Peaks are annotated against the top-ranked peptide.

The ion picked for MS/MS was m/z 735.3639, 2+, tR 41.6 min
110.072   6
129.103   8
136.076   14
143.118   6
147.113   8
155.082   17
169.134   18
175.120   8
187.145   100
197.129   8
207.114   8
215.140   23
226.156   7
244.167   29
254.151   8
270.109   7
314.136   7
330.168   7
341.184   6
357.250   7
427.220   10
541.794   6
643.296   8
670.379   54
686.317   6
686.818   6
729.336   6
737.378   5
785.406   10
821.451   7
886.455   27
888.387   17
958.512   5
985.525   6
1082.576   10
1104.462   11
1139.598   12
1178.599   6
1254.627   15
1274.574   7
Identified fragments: 175.12 (y1+), 821.45 (y7+), 958.51 (y8+), 1178.60 (y10+), 110.07 (imm H), 136.08 (imm Y)
Rank 1: YQGYHFLDLSAR (90%)
Mods: none
Calculated mass: 1468.7099 Da
Precursor error: +2.3 ppm
Share of listed intensity explained: 9%
Bonds covered: 4 of 11
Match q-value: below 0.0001
Observed mass: 1468.713 Da

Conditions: Proteolysis: trypsin. Fragment ions were generated by HCD.